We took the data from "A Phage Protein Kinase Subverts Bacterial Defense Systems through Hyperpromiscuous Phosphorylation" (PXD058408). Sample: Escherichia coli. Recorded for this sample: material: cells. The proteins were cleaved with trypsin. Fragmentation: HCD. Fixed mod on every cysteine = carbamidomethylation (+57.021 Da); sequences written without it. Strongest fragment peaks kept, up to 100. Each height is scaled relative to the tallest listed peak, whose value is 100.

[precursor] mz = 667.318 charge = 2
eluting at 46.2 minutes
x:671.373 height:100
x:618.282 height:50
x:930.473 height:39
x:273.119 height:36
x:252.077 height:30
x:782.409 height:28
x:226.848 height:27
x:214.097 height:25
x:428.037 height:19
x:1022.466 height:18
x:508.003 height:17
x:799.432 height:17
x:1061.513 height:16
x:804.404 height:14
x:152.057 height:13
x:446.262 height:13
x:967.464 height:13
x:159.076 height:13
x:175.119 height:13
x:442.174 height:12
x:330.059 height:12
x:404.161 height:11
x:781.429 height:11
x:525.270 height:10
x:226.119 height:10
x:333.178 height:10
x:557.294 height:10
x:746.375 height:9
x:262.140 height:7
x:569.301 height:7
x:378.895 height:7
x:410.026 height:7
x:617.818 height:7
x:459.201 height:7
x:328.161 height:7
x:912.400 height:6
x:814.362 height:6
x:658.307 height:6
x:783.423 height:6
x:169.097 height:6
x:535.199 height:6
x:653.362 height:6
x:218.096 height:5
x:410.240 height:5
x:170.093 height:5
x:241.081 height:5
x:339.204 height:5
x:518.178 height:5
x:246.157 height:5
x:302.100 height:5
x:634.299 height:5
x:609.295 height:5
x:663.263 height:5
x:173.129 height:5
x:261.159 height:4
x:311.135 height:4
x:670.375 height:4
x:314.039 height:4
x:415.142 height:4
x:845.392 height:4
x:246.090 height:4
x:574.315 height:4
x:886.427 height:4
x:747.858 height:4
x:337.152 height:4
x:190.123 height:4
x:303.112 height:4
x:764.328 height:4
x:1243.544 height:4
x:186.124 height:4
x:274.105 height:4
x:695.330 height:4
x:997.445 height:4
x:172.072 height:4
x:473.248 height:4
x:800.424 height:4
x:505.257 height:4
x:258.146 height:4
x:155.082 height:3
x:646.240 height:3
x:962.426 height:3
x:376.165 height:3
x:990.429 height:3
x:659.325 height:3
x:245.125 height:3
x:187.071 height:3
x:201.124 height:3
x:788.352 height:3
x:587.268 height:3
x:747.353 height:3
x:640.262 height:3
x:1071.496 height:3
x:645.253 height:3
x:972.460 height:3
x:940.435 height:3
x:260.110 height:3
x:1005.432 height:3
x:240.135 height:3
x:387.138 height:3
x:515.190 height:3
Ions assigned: 159.076 b2 | 245.125 a3 | 262.140 y2 | 273.119 b3 | 303.112 int. GNM | 333.178 y3 | 339.204 int. PQL | 376.165 a4 | 387.138 b4-NH3 | 404.161 b4 | 410.240 int. PQLA | 446.262 y4 | 518.178 b5-NH3 | 525.270 int. PQLAD | 535.199 b5 | 557.294 y5-NH3 | 574.315 y5 | 645.253 b6-H2O | 646.240 b6-NH3 | 653.362 y6-H2O | 658.307 p-H2O²⁺ | 663.263 b6 | 671.373 y6 | 782.409 y7-NH3 | 799.432 y7 | 930.473 y8 | 1061.513 y9
First choice: TGNMMQPQLADK
Est. probability: 99%
Alternatives: none found
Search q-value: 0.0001
Protein match: Valine--tRNA ligase (valS, Q8XCB3)
Protein positions: 582-593
Organism: Escherichia coli
Neutral mass: 1332.621 Da